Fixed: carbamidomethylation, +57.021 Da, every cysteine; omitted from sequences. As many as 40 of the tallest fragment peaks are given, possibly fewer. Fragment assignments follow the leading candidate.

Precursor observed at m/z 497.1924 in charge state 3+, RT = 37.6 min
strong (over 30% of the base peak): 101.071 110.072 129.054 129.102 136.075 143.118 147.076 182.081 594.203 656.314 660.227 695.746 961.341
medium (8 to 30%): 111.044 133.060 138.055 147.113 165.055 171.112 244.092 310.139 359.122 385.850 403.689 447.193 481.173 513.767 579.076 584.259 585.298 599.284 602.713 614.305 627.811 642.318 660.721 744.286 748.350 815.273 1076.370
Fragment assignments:
* 147.076 = y1 +Q
* 310.139 = y2 +Y
* 447.193 = y3 +H
* 584.259 = y4 +H
* 744.286 = y5 +C
* 961.341 = y7 +GC
* 481.173 = y7^2
* 1076.370 = y8 +D
* 602.713 = y9^2 +Q
* 660.227 = y10^2 +D
* 695.746 = y11^2 +A
* 171.112 = b2 +VA
* 594.203 = y9-17^2
* 143.118 = a2
* 244.092 = internal-DQ
* 101.071 = immonium Q
* 110.072 = immonium H
* 136.075 = immonium Y
Possible sequences:
  VADQDGCCHHYQ (0.99)
Modifications: only the fixed ones
Calculated monoisotopic mass: 1488.5510 Da
Share of listed intensity explained: 58%
Backbone bonds with an ion: 10 of 11
Source protein: Mucin-5AC (MUC5AC, P98088)
Location: 4905-4916
Residues whose order the peaks leave open: G6-C7

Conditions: The sample was prepared from Homo sapiens. Experimental condition: fraction: 02. Fragmentation by HCD.